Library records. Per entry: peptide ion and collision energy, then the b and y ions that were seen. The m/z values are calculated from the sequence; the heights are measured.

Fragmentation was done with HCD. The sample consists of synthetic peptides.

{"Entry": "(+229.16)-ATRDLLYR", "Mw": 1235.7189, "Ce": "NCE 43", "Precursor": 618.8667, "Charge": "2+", "peaks": [[175.119, 100, "y1"], [301.207, 38, "b1"], [337.195, 30, "b4^2"], [338.182, 12, "y2"], [340.192, 4, "y5^2"], [393.737, 2, "b5^2"], [402.255, 10, "b2"], [418.243, 1, "y6^2"], [451.266, 5, "y3"], [558.356, 7, "b3"], [564.350, 33, "y4"], [673.383, 14, "b4"], [679.377, 10, "y5"], [786.467, 2, "b5"], [899.551, 2, "b6"]]}

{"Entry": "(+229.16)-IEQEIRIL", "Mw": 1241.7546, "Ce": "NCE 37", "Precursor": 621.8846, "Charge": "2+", "peaks": [[245.186, 15, "y2"], [343.254, 30, "b1"], [401.287, 12, "y3"], [472.297, 29, "b2"], [499.795, 84, "b6^2"], [514.371, 74, "y4"], [556.337, 8, "b7^2"], [600.355, 29, "b3"], [729.398, 100, "b4"], [771.472, 27, "y6"], [842.482, 15, "b5"], [900.515, 37, "y7"]]}

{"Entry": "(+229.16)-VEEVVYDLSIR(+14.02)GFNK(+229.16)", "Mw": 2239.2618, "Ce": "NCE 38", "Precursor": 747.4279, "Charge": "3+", "peaks": [[329.239, 29, "b1"], [376.276, 13, "y1"], [432.766, 3, "y5^2"], [458.281, 20, "b2"], [489.308, 3, "y6^2"], [490.319, 13, "y2"], [532.824, 3, "y7^2"], [587.324, 30, "b3"], [589.366, 100, "y8^2"], [637.387, 8, "y3"], [646.880, 3, "y9^2"], [686.392, 33, "b4"], [694.409, 44, "y4"], [728.411, 7, "y10^2"], [773.938, 3, "b11^2"], [777.946, 7, "y11^2"], [785.461, 33, "b5"], [802.448, 1, "b12^2"], [827.480, 8, "y12^2"], [892.001, 7, "y13^2"], [933.004, 1, "b14^2"], [948.524, 9, "b6"], [956.523, 16, "y14^2"], [1063.551, 32, "b7"], [1176.635, 3, "b8"], [1263.667, 3, "b9"], [1292.752, 1, "y9"], [1455.816, 3, "y10"], [1554.884, 2, "y11"]]}

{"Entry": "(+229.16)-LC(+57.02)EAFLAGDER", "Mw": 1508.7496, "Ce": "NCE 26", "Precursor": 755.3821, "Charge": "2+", "peaks": [[175.119, 15, "y1"], [304.162, 100, "y2"], [343.254, 11, "b1"], [476.210, 2, "y4"], [503.285, 4, "b2"], [547.247, 3, "y5"], [632.328, 8, "b3"], [660.331, 2, "y6"], [703.365, 7, "b4"], [807.400, 3, "y7"], [850.433, 11, "b5"], [878.437, 6, "y8"], [963.517, 9, "b6"], [1007.479, 2, "y9"], [1034.554, 8, "b7"], [1091.576, 2, "b8"], [1167.510, 9, "y10"], [1206.603, 51, "b9"], [1335.645, 5, "b10"]]}

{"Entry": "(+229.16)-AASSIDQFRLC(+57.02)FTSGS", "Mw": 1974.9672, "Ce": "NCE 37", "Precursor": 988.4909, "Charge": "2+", "peaks": [[250.103, 5, "y3"], [301.207, 77, "b1"], [372.244, 45, "b2"], [459.276, 29, "b3"], [546.308, 37, "b4"], [603.327, 27, "b9^2"], [659.393, 31, "b5"], [739.885, 11, "b11^2"], [774.419, 100, "b6"], [813.419, 6, "b12^2"], [863.943, 6, "b13^2"], [902.478, 32, "b7"], [907.459, 9, "b14^2"], [927.435, 9, "y8"], [935.970, 9, "b15^2"], [1049.547, 11, "b8"], [1074.504, 8, "y9"], [1202.562, 65, "y10"], [1317.589, 10, "y11"], [1517.705, 6, "y13"], [1604.737, 7, "y14"], [1675.774, 6, "y15"]]}

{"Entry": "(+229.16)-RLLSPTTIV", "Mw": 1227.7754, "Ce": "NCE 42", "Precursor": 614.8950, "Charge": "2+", "peaks": [[118.086, 13, "y1"], [231.170, 33, "y2"], [332.218, 1, "y3"], [350.239, 44, "b4^2"], [386.271, 29, "b1"], [398.766, 20, "b5^2"], [449.290, 100, "b6^2"], [499.813, 76, "b7^2"], [530.318, 2, "y5"], [556.355, 5, "b8^2"], [612.439, 10, "b3"], [699.471, 21, "b4"], [796.524, 2, "b5"], [897.572, 15, "b6"], [998.620, 20, "b7"]]}

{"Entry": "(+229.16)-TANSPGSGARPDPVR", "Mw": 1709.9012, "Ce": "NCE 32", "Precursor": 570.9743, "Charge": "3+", "peaks": [[175.119, 9, "y1"], [371.240, 49, "y3"], [564.802, 4, "b10^2"], [583.320, 2, "y5"], [603.330, 4, "b4"], [670.841, 100, "b12^2"], [768.902, 9, "b14^2"]]}

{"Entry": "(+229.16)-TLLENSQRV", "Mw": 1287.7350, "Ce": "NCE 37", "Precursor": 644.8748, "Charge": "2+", "peaks": [[118.086, 5, "y1"], [274.187, 13, "y2"], [331.218, 80, "b1"], [402.246, 12, "y3"], [444.302, 71, "b2"], [489.278, 12, "y4"], [557.386, 90, "b3"], [586.335, 67, "b8^2"], [603.321, 62, "y5"], [686.429, 100, "b4"], [732.363, 24, "y6"], [800.472, 48, "b5"], [845.448, 35, "y7"], [887.504, 27, "b6"], [958.532, 40, "y8"], [1015.562, 18, "b7"]]}

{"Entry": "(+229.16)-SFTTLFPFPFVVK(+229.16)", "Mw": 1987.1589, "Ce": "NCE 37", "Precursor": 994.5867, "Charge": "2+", "peaks": [[317.202, 33, "b1"], [376.276, 80, "y1"], [464.271, 27, "b2"], [475.344, 57, "y2"], [565.318, 33, "b3"], [574.413, 29, "y3"], [666.366, 78, "b4"], [721.481, 4, "y4"], [779.450, 100, "b5"], [818.534, 77, "y5"], [926.518, 76, "b6"], [965.602, 10, "y6"], [1023.571, 3, "b7"], [1062.655, 63, "y7"], [1170.640, 13, "b8"], [1209.723, 19, "y8"]]}

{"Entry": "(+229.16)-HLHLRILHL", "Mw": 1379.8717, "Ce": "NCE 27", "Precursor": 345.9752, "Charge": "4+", "peaks": [[132.102, 29, "y1"], [184.118, 16, "b1^2"], [269.161, 13, "y2"], [296.191, 10, "b5^3"], [301.196, 14, "y7^3"], [309.190, 7, "b3^2"], [326.219, 4, "y5^2"], [333.885, 13, "b6^3"], [338.891, 9, "y8^3"], [365.732, 2, "b4^2"], [367.229, 74, "b1"], [371.580, 16, "b7^3"], [382.761, 14, "y6^2"], [417.266, 8, "b8^3"], [443.782, 44, "b5^2"], [451.290, 42, "y7^2"], [480.313, 18, "b2"], [500.324, 47, "b6^2"], [507.832, 6, "y8^2"], [556.866, 100, "b7^2"], [617.372, 3, "b3"], [651.430, 5, "y5"], [764.514, 8, "y6"]]}

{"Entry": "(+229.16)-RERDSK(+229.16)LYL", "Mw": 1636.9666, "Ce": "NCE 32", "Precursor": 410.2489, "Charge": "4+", "peaks": [[132.102, 26, "y1"], [193.639, 2, "b1^2"], [258.161, 2, "b2^2"], [262.819, 46, "b4^3"], [291.830, 3, "b5^3"], [295.165, 20, "y2"], [336.211, 6, "b3^2"], [393.725, 9, "b4^2"], [410.915, 58, "b6^3"], [437.241, 3, "b5^2"], [448.610, 100, "b7^3"], [502.965, 50, "b8^3"], [852.539, 8, "y5"]]}

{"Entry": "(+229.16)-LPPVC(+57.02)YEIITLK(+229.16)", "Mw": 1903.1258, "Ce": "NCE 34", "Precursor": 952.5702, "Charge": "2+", "peaks": [[343.254, 57, "b1"], [376.276, 10, "y1"], [440.307, 4, "b2"], [489.360, 5, "y2"], [590.407, 10, "y3"], [636.428, 2, "b4"], [703.492, 6, "y4"], [732.920, 2, "y10^2"], [781.447, 100, "y11^2"], [796.459, 1, "b5"], [816.576, 3, "y5"], [945.618, 3, "y6"], [1088.565, 1, "b7"], [1108.682, 2, "y7"], [1201.649, 1, "b8"], [1268.712, 2, "y8"], [1314.733, 1, "b9"], [1464.833, 2, "y10"], [1561.886, 9, "y11"]]}

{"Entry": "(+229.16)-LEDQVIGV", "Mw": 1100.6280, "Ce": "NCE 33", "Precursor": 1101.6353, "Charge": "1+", "peaks": [[343.254, 20, "b1"], [472.297, 23, "b2"], [587.324, 99, "b3"], [715.382, 100, "b4"], [814.451, 95, "b5"], [927.535, 41, "b6"], [984.556, 12, "b7"]]}